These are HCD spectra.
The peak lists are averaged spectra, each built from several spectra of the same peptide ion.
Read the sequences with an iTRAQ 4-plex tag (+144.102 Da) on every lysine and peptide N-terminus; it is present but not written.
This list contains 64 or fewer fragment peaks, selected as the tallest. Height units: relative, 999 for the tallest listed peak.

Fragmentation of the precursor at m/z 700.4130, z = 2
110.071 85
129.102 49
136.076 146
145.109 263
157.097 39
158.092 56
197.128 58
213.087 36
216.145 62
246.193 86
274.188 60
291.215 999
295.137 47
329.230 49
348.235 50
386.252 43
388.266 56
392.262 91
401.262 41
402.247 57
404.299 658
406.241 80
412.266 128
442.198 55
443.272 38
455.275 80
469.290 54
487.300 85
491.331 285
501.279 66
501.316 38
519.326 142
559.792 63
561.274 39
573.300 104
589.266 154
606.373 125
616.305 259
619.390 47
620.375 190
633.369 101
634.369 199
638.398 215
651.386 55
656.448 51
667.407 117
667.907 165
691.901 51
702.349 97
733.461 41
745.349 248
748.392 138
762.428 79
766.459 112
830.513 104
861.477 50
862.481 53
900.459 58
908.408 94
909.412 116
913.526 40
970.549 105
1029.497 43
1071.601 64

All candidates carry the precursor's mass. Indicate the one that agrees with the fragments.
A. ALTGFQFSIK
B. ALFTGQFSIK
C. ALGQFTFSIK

A, which is ALTGFQFSIK. Counting the matched b and y ions gives 13 for A, 10 for B and 9 for C.

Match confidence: secure
Fragment matches: 291.215 (y1), 404.299 (y2), 491.331 (y3), 638.398 (y4), 766.459 (y5), 913.526 (y6), 970.549 (y7), 1071.601 (y8), 216.145 (b1), 329.230 (b2), 487.300 (b4), 634.369 (b5), 762.428 (b6), 274.188 (y1-NH3), 412.266 (b3-H2O), 469.290 (b4-H2O), 606.373 (a5), 691.901 (prec-NH3^2), 145.109 (whole tag)